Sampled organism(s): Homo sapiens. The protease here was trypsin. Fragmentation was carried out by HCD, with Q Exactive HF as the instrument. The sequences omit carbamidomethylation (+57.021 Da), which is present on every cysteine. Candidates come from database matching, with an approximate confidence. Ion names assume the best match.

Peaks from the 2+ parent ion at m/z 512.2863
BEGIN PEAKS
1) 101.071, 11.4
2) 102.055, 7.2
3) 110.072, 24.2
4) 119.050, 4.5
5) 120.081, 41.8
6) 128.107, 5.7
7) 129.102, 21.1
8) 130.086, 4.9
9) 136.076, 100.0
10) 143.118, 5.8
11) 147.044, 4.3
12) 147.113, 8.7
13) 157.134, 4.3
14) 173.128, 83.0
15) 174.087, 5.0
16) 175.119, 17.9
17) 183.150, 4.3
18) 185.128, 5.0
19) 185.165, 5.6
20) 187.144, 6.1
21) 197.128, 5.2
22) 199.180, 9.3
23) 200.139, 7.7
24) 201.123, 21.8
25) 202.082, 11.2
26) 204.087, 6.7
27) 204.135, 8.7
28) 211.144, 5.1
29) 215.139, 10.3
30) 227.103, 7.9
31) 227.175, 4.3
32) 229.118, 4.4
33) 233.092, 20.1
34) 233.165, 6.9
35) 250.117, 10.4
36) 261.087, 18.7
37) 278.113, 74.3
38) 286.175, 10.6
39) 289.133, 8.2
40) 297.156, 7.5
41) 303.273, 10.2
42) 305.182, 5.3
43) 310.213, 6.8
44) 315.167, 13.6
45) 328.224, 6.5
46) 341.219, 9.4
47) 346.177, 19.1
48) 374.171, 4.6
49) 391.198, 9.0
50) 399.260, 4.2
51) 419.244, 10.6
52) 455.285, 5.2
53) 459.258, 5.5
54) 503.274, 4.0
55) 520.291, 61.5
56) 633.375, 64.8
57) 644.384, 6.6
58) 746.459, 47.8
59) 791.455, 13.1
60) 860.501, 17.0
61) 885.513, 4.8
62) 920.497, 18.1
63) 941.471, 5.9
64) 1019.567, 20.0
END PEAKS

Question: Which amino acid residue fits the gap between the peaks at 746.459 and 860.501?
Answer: The two peaks differ by 114.042; this matches asparagine (N), residue mass 114.043.

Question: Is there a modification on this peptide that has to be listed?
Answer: Nope.

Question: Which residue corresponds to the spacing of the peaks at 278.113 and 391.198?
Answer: The peaks are 113.085 apart, matching leucine or isoleucine (L/I) with residue mass 113.084.

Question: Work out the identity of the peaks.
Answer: 175.119 y1 +R; 419.244 y3 +LM; 520.291 y4 +T; 633.375 y5 +L; 746.459 y6 +I; 860.501 y7 +N; 278.113 b2 +YN; 391.198 b3 +I; 289.133 y2-NH3; 261.087 b2-NH3; 374.171 b3-NH3; 250.117 a2; 187.144 LT-CO internal; 197.128 LT-H2O internal; 199.180 IL-CO internal; 215.139 LT internal; 227.175 IL internal; 310.213 ILT-H2O internal; 328.224 ILT internal; 341.219 NIL internal; 346.177 TLM internal; 136.076 imm(Y)

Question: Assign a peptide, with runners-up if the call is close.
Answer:
1. YNILTLMR 99%

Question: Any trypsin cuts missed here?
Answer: None were missed.

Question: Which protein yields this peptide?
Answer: Ryanodine receptor 2 (RYR2, Q92736), residues 4250 to 4257.